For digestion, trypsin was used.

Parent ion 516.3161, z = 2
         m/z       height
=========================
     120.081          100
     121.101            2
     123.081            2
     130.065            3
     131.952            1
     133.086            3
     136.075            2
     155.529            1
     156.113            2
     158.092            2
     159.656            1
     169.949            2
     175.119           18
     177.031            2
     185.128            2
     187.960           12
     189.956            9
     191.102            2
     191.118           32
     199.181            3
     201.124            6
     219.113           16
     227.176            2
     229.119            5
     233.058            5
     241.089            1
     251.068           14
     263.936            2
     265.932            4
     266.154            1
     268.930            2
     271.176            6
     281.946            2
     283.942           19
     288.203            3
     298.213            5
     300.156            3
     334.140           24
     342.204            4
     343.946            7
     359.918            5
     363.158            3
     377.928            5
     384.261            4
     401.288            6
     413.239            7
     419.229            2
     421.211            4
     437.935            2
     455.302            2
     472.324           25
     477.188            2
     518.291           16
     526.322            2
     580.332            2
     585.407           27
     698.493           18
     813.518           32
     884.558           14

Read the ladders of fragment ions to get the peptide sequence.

Precursor m/z = 516.3161, charge = 2+, neutral mass = 1030.618 Da.

y ladder as read from the C-terminus, with water plus a proton (19.018) as the base:
y1 175.119: +156.101 = R
y2 288.203: +113.084 = L/I
y3 401.288: +113.085 = L/I
y4 472.324: +71.036 = A
y5 585.407: +113.083 = L/I
y6 698.493: +113.086 = L/I
y7 813.518: +115.025 = D
y8 884.558: +71.040 = A
Spacing between the final y ion and MH+: 147.07 = F

b series (read from the N-terminus; start 1.007, a proton):
b2 219.113: +218.106 = a gap that could be A + F
b3 334.140: +115.027 = D

The peptide FADLLALIR is the match, with a theoretical mass of 1030.618 Da. The mass differences alone cannot distinguish L from I.

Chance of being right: 99%
Peak identities: 120.08 -> F immonium | 158.09 -> y1-17 | 175.12 -> y1 | 185.13 -> int(LA) | 191.12 -> a2 | 199.18 -> int(LL-28) | 201.12 -> int(DL-28) | 219.11 -> b2 | 227.18 -> int(LL) | 229.12 -> int(DL) | 271.18 -> y2-17 | 288.20 -> y2 | 298.21 -> int(LLA) | 300.16 -> int(ADL) | 334.14 -> b3 | 342.20 -> int(DLL) | 384.26 -> y3-17 | 401.29 -> y3 | 413.24 -> int(ADLL) | 455.30 -> y4-17 | 472.32 -> y4 | 585.41 -> y5 | 698.49 -> y6 | 813.52 -> y7 | 884.56 -> y8